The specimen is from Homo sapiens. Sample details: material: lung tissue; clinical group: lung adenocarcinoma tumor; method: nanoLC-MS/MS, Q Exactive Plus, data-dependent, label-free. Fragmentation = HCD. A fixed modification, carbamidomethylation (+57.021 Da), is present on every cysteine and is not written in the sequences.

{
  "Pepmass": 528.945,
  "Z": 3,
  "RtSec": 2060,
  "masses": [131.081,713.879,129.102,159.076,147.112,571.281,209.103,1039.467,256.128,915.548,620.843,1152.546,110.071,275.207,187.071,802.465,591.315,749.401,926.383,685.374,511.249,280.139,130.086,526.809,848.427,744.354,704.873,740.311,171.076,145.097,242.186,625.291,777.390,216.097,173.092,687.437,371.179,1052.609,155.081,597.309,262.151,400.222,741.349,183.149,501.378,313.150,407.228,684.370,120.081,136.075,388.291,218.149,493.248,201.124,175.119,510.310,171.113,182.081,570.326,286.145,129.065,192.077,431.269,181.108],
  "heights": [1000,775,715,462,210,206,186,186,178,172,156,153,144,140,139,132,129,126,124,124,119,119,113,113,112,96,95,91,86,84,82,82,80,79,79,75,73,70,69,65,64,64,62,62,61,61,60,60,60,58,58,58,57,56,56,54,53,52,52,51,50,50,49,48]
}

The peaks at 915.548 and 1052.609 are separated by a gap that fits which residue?
That is a gap of 137.061, so it matches histidine (H) (residue mass 137.059).

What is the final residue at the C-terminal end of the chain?
The residue is lysine (K).

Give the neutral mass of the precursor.
A neutral mass of 1583.813 Da follows from (m/z − 1.00728) × 3.

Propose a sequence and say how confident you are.
SAGETSHLDGEILKK
Certainty: confident
Competing matches: none

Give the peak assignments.
110.071 [Imm-H], 129.065 [int AG], 129.102 [y1-H2O], 130.086 [y1-NH3], 131.081 [a2], 147.112 [y1], 159.076 [b2], 187.071 [int GE], 216.097 [b3], 242.186 [int LK], 275.207 [y2], 388.291 [y3], 501.378 [y4], 526.809 [y9++], 570.326 [y10++], 620.843 [y11++], 685.374 [y12++], 687.437 [y6], 704.873 [y13-H2O++], 713.879 [y13++], 749.401 [y14++], 802.465 [y7], 915.548 [y8], 1052.609 [y9]

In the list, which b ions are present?
b2 and b3.

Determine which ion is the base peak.
The peak at m/z 131.081 is assigned to a2, which represents the first 2 residues (SA), charge 1+, minus CO.